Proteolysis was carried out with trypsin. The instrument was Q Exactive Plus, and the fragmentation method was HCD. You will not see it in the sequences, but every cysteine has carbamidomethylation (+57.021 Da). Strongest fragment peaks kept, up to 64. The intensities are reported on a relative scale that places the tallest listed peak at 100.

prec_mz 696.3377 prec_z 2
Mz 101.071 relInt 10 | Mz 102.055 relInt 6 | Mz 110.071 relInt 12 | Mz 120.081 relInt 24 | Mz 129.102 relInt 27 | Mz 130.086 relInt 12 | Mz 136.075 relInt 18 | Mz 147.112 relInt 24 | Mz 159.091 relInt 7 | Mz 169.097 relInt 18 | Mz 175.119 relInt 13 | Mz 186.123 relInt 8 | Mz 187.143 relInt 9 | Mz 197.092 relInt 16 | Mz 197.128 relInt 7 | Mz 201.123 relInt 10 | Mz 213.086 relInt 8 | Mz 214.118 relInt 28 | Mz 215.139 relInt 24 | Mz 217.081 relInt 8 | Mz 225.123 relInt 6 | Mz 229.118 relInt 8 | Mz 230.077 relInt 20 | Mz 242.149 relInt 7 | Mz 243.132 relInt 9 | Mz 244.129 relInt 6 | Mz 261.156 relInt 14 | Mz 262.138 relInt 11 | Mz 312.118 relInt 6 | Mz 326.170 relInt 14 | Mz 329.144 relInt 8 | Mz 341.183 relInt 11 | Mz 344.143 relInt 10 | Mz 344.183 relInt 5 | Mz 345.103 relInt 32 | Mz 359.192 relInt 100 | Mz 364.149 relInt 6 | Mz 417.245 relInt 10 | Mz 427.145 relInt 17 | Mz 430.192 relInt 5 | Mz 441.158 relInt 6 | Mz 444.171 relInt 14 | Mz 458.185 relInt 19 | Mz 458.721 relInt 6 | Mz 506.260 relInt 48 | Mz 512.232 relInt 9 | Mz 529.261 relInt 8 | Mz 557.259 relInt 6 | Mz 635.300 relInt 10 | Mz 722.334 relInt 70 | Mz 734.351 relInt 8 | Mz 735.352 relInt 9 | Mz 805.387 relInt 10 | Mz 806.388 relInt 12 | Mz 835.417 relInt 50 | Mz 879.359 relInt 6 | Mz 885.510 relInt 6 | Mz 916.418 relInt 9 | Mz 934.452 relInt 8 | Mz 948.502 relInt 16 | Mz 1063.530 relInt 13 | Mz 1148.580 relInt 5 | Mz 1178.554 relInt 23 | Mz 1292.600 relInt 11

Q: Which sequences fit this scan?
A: VNDDLISEFPDK - 99%

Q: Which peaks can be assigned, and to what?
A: 102.055 [E immonium], 120.081 [F immonium], 129.102 [y1-H2O], 130.086 [y1-NH3], 147.112 [y1], 186.123 [a2], 197.092 [b2-NH3], 201.123 [int IS], 213.086 [int PD], 214.118 [b2], 217.081 [int SE], 229.118 [int DL], 230.077 [int ND], 244.129 [y2-H2O], 262.138 [y2], 312.118 [b3-NH3], 329.144 [b3], 341.183 [y3-H2O], 344.143 [int DDL], 345.103 [int NDD], 359.192 [y3], 364.149 [int SEF], 427.145 [b4-NH3], 444.171 [b4], 458.185 [int NDDL], 506.260 [y4], 529.261 [a5], 557.259 [b5], 635.300 [y5], 722.334 [y6], 835.417 [y7], 948.502 [y8], 1063.530 [y9], 1178.554 [y10], 1292.600 [y11]

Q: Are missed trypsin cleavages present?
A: Zero.

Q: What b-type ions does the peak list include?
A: b2, b3, b4 and b5.

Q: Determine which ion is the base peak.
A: m/z 359.192: y3, the last 3 residues (PDK), charge 1+.

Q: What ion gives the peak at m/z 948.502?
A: At m/z 948.502: y8, corresponding to the last 8 residues (LISEFPDK), charge 1+.